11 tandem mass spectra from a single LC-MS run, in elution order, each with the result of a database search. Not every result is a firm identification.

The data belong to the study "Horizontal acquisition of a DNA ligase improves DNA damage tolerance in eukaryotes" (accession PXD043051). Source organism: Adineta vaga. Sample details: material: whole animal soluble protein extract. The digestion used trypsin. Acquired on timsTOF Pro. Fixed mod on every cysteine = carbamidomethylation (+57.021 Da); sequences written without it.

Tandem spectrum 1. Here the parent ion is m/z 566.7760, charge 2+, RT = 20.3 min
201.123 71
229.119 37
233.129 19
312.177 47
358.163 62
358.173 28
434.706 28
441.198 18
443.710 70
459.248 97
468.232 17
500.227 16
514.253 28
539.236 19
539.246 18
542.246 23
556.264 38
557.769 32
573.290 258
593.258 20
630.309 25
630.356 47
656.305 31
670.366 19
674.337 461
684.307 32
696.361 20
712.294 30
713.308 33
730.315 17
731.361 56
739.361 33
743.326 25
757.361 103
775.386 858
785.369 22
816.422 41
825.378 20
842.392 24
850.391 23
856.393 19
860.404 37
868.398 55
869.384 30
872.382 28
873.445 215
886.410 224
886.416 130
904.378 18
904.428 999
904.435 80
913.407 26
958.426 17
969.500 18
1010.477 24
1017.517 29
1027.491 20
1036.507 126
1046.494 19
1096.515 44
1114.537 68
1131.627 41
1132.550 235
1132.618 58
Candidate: DIETTNFHR
Confidence in the match: 0.99
Ions assigned:
904.43 y7
775.39 y6
674.34 y5
573.29 y4
886.42 y7-H2O
459.25 y3
201.12 a2
443.71 y7-H2O++
358.16 b3
312.18 y2
556.26 y4-NH3
229.12 b2
557.77 precursor-H2O++
1017.52 y8
542.25 b5-H2O
441.20 b4-H2O
958.43 b8
500.23 internal TNFH

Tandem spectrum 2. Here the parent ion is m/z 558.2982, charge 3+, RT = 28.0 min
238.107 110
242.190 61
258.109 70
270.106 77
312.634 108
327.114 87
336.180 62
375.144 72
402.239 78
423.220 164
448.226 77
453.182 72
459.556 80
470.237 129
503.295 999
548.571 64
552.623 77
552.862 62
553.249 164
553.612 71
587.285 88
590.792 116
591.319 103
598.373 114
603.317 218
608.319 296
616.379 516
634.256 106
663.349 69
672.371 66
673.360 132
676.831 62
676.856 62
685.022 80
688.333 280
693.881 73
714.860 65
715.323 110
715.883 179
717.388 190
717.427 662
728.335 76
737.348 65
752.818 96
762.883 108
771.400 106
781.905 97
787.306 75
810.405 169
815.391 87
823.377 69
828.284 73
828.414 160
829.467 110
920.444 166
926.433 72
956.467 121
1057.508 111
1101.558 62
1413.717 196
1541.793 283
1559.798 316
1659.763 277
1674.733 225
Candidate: IESKPDGTQTLTINR
Confidence in the match: 0.99
Ions assigned:
503.30 y4
717.43 y6
616.38 y5
1559.80 y14
608.32 y11++
1541.79 y14-H2O
1413.72 y13-NH3
715.88 y13++
810.41 b8-H2O
828.41 b8
956.47 b9
598.37 y5-H2O
1057.51 b10
771.40 y14-H2O++
402.24 y3
552.62 precursor-NH3+++
672.37 y12++
1101.56 y10-NH3

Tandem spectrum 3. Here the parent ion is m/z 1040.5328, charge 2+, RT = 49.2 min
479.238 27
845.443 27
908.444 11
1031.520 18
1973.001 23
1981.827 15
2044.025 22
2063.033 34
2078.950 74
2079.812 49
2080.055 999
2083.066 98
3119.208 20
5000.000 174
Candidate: LHGGNPANFLDVGGGASAAQVK
Confidence in the match: 0.60
Ions assigned:
2080.06 precursor
479.24 b5
845.44 y10
1031.52 precursor-H2O++
908.44 b9

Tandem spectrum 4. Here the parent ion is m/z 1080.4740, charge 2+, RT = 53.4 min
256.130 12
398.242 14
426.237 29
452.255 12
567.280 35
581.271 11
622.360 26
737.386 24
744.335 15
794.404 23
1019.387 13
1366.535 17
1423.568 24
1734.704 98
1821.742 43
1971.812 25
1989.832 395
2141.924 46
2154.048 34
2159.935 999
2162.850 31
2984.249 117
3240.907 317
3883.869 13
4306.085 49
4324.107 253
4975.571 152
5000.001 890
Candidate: GIPASPVNGPSYCDYEYDR
Confidence in the match: 0.60
Ions assigned:
2159.94 precursor
1989.83 y17
1734.70 y14
1821.74 y15
426.24 b5
622.36 b7
1971.81 y17-H2O
398.24 a5

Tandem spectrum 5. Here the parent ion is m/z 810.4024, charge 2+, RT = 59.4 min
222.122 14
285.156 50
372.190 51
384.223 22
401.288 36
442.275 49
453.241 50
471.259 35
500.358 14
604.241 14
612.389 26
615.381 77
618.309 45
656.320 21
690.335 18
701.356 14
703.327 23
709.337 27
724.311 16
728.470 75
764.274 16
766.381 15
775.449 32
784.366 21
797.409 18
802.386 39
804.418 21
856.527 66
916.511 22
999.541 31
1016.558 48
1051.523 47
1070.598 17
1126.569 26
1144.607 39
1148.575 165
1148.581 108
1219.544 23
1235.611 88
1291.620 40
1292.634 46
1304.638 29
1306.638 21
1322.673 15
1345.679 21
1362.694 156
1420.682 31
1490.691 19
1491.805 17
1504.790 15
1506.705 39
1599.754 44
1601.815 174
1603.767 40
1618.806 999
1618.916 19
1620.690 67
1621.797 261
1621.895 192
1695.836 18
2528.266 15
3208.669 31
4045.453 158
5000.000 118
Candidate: LSDCQCQIDVLLR
Confidence in the match: 0.90
Ions assigned:
615.38 y5
728.47 y6
856.53 y7
1016.56 y8
1506.71 y12
1144.61 y9
401.29 y3
999.54 y8-NH3
1304.64 y10
764.27 b6
604.24 b5
500.36 y4

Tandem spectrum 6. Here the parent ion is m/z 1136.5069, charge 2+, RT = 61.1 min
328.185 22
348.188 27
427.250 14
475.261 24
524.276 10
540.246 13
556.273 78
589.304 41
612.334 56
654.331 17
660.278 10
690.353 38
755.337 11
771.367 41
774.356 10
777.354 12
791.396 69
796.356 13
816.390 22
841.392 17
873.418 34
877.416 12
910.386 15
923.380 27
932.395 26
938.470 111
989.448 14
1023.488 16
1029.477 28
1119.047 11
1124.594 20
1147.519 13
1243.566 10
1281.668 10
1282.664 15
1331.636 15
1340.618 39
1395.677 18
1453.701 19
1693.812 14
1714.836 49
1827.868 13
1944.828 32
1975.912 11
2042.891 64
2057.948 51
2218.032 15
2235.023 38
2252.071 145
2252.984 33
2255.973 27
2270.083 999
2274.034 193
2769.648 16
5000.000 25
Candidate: DIVVNACCPGYINTDMTSNK
Confidence in the match: 0.90
Ions assigned:
612.33 b6
1340.62 y12
1944.83 y17
348.19 y3
923.38 y16++
932.40 b8
328.19 b3
1023.49 y9
910.39 y8
427.25 b4
796.36 y7
755.34 b7-NH3
1243.57 y11
524.28 b5-NH3

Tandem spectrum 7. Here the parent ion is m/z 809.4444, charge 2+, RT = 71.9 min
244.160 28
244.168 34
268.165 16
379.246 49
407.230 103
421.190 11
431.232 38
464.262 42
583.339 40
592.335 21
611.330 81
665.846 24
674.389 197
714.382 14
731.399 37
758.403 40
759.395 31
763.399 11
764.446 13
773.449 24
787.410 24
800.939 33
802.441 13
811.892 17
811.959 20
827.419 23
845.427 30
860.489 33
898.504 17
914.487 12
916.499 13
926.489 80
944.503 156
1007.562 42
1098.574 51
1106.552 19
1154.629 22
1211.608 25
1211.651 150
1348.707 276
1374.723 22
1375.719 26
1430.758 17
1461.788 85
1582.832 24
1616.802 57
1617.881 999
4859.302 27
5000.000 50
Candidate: GVLHGFFSVPGIYPK
Confidence in the match: 0.99
Ions assigned:
1617.88 precursor
1348.71 y12
674.39 y6
944.50 b9
1211.65 b12
407.23 y3
1461.79 y13
611.33 b6
926.49 b9-H2O
1098.57 b11
464.26 b5
1007.56 y9
758.40 b7
583.34 a6
431.23 internal FSVP
731.40 y13++
244.17 y2
800.94 precursor-NH3++
860.49 y8
845.43 b8
1375.72 b13 M+1
665.85 y12-H2O++
773.45 y7
827.42 b8-H2O
1154.63 y10
1374.72 b13
268.17 internal PGI
916.50 a9

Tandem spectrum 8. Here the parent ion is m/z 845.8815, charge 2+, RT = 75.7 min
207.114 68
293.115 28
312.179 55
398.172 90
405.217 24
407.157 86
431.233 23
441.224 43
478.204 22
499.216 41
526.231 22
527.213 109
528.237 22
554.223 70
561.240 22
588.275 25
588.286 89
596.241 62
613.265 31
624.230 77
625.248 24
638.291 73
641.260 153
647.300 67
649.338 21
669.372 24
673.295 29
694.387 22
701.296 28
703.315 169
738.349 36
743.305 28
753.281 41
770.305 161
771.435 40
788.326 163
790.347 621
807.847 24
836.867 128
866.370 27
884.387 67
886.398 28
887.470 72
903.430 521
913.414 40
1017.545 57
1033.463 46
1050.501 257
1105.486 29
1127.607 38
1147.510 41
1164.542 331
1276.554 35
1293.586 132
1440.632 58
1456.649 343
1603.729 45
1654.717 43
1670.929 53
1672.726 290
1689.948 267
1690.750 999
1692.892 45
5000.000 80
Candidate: SFYENFLSDFEHR
Confidence in the match: 0.99
Ions assigned:
1690.75 precursor
790.35 y6
903.43 y7
1456.65 y11
1164.54 y9
1050.50 y8
703.32 y5
788.33 b6
641.26 b5
1293.59 y10
836.87 precursor-H2O++
527.21 b4
398.17 b3
588.29 y4
407.16 internal YEN
624.23 b5-NH3
638.29 y10-H2O++
554.22 internal FYEN
207.11 a2
884.39 b7-NH3
647.30 y10++
312.18 y2
1603.73 y12
441.22 y3
499.22 a4
1147.51 y9-NH3
1276.55 y10-NH3
613.27 a5
886.40 y7-NH3
293.12 internal YE

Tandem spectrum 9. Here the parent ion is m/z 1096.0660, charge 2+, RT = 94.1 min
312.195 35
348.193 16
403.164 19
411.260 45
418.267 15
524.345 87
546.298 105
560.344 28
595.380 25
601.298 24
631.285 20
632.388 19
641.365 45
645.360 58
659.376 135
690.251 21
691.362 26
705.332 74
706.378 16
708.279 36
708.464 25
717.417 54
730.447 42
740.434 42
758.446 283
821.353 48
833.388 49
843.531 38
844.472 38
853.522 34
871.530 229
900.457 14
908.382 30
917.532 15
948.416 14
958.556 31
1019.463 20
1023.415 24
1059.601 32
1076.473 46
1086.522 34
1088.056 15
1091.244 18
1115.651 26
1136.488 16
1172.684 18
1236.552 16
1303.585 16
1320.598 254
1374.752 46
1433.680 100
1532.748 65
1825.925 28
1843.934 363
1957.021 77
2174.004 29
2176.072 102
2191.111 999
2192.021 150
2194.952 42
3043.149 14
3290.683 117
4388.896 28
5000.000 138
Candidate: YALPTLVLPFGADQPFNGDR
Confidence in the match: 0.99
Ions assigned:
2191.11 precursor
1843.93 y17
758.45 b7
1320.60 y12
871.53 b8
659.38 b6
546.30 b5
1433.68 y13
524.35 internal PTLVL
1957.02 y18
705.33 y6
1532.75 y14
833.39 y7
1076.47 y10
411.26 internal PTLV
641.37 b6-H2O
730.45 a7
740.43 b7-H2O
843.53 a8
312.20 internal LPT
853.52 b8-H2O
1825.93 y17-H2O
1115.65 b10
1019.46 y9
1172.68 b11
1303.59 y12-NH3
348.19 b3
948.42 y8

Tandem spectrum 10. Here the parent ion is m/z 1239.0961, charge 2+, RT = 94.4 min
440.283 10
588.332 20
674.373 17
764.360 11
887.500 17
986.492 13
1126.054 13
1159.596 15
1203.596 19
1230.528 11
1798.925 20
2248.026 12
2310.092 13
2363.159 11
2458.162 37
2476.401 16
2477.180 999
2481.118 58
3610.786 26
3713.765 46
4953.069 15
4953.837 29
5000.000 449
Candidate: DLYDGDSIYYLCLGIQHYLR
Confidence in the match: 0.60
Ions assigned:
2477.18 precursor
588.33 y4
1798.93 y14
1159.60 y9

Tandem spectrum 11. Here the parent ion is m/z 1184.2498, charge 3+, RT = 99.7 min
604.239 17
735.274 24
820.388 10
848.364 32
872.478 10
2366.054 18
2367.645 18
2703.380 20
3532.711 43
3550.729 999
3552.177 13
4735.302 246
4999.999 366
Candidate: SHTDYMIGADTLLNDAEDLFTLIESNEGKPLK
Confidence in the match: 0.60
Ions assigned:
3550.73 precursor
848.36 b7
735.27 b6
2703.38 y25
604.24 b5
872.48 y8